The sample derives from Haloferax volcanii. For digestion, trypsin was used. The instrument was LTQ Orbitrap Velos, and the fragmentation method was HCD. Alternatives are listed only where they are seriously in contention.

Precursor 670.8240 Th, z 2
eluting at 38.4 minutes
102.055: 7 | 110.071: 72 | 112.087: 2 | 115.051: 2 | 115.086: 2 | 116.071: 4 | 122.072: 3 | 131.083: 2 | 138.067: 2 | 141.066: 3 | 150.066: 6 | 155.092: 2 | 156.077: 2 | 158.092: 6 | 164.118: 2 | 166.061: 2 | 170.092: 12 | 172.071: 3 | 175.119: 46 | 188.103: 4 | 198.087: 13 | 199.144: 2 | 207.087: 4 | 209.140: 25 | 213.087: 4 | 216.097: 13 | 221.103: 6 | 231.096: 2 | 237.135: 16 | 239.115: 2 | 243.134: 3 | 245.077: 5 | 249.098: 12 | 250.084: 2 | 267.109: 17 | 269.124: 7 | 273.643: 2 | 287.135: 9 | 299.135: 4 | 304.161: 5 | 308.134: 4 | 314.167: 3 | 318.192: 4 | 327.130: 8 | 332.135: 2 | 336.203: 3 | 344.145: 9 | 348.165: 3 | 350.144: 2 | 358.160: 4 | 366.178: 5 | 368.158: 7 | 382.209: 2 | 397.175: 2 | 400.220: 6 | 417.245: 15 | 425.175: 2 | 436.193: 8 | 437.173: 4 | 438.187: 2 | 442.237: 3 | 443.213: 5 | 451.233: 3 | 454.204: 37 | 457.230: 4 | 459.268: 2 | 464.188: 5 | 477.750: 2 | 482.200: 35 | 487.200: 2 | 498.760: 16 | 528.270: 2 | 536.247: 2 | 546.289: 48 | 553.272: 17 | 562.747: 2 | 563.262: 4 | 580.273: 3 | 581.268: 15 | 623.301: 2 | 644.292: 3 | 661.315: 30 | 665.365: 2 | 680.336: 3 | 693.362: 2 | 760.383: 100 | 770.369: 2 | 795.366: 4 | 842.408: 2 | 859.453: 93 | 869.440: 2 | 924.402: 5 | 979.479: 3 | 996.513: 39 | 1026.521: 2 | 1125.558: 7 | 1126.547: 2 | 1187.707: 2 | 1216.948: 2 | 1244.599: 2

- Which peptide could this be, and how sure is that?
  GGTEHVVDELER, 99%

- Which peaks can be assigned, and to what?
  102.055 (immonium E), 110.071 (immonium H), 112.087 (immonium R-17), 115.051 (b2), 158.092 (y1-17), 175.119 (y1), 188.103 (a3), 198.087 (b3-18), 199.144 (internal-VV), 209.140 (internal-HV-28), 213.087 (internal-TE-18), 216.097 (b3), 231.096 (internal-TE), 237.135 (internal-HV), 239.115 (internal-EH-28), 243.134 (internal-EL), 245.077 (internal-DE), 249.098 (internal-EH-18), 267.109 (internal-EH), 287.135 (y2-17), 304.161 (y2), 327.130 (b4-18), 336.203 (internal-HVV), 344.145 (internal-VDE), 348.165 (internal-EHV-18), 350.144 (internal-TEH-18), 358.160 (internal-DEL), 366.178 (internal-EHV), 368.158 (internal-TEH), 400.220 (y3-17), 417.245 (y3), 425.175 (internal-GTEH), 443.213 (internal-VVDE), 451.233 (internal-HVVD), 454.204 (a5), 457.230 (internal-VDEL), 464.188 (b5-18), 482.200 (b5), 487.200 (internal-DELE), 498.760 (y8(2+)), 546.289 (y4), 553.272 (a6), 563.262 (b6-18), 581.268 (b6), 644.292 (y5-17), 661.315 (y5), 680.336 (b7), 760.383 (y6), 795.366 (b8), 859.453 (y7), 924.402 (b9), 979.479 (y8-17), 996.513 (y8), 1125.558 (y9)

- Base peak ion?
  The peak at m/z 760.383 is y6: the last 6 residues (VDELER), charge 1+.

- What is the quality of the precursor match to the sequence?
  Calculation gives m/z 670.8257, hence an error of -2.5 ppm.

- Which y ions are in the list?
  y1, y2, y3, y4, y5, y6, y7, y8 and y9.